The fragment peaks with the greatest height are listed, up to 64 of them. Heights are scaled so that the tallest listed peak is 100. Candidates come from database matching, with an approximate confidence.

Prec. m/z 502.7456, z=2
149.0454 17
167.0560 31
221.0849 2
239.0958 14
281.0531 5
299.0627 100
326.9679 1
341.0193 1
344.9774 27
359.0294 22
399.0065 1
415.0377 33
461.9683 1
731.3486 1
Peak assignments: y6+ 731.3486
Best candidate: SSVC(+57.02)DIAPR - 60%

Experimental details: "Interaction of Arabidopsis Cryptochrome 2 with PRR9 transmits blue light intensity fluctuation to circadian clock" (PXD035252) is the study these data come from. Sample: Arabidopsis thaliana. Experimental condition: genotype: PRR9:PRR9-GFP transgenic; material: seedlings; treatment: blue light 40 µmol m-2 s-1; time: 5 h blue light from ZT0 (ZT5); medium: MS medium with 3% sucrose; extract: GFP-Trap immunoprecipitation of PRR9-GFP, on-bead trypsin digest. Digested with trypsin. For these measurements the instrument was Orbitrap Fusion Lumos and fragmentation was done by HCD.